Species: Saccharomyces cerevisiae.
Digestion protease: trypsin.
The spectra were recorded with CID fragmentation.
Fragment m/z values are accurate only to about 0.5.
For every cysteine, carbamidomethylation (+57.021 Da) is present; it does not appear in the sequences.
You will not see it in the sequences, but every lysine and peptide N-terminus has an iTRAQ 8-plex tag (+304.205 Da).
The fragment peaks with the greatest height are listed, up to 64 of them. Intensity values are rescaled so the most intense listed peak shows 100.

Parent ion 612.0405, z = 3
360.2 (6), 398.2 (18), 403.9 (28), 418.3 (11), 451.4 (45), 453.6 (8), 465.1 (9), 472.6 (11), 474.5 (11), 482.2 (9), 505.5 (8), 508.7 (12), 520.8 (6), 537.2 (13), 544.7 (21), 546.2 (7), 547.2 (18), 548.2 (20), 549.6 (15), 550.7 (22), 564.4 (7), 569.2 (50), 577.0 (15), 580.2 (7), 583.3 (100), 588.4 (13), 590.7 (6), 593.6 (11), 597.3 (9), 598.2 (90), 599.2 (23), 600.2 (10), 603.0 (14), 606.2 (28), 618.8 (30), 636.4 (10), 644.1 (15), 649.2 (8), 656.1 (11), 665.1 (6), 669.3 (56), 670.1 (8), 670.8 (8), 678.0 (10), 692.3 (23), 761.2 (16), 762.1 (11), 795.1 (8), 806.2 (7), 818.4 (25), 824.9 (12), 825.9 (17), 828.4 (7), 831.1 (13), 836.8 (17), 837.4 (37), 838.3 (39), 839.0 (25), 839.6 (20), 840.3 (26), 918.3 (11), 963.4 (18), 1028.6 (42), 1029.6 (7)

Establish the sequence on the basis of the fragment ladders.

Since the precursor at m/z 612.0405 has charge 3+, its neutral mass is 1833.100 Da.

y ladder, read from the C-terminal end, beginning with water plus a proton (19.018):
y1 451.4: +432.4 = K(+304.21)
y2 598.2: +146.8 = F
y3 669.3: +71.1 = A
y4 806.2: +136.9 = H
The last y ion falls 1027.9 short of MH+, which corresponds to residues left unassigned

The b series is read from the N-terminus and starts from a proton (1.007):
b1 418.3: +417.3 = L/I with the terminal +304.21
b2 547.2: +128.9 = E
b4 761.2: +214.0 = a mass that would fit D + V, or L/I + T
b5 818.4: +57.2 = G
b7 1028.6: +210.2 = a mass that would fit L/I + P

What the steps support is LE<214.0>G<210.2>HAFK; they leave the rest open. I and L are not distinguished.

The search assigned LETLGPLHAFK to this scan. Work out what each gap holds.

The gap of 214.0 is TL, calculated 214.132.
The gap of 210.2 is PL, calculated 210.137.
Calculated mass 1833.097 Da; observed 1833.100 Da.

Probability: 0.99
Assigned peaks: {"y4++": 403.9, "b1": 418.3, "y1": 451.4, "y6++": 508.7, "y7++": 537.2, "b2": 547.2, "y2-H2O": 580.2, "b8++": 583.3, "y8++": 593.6, "y2": 598.2, "y2 iso1": 599.2, "parent-H2O+++": 606.2, "b9++": 618.8, "y3": 669.3, "b10++": 692.3, "b4": 761.2, "y4": 806.2, "b5": 818.4, "b7": 1028.6, "b7 iso1": 1029.6}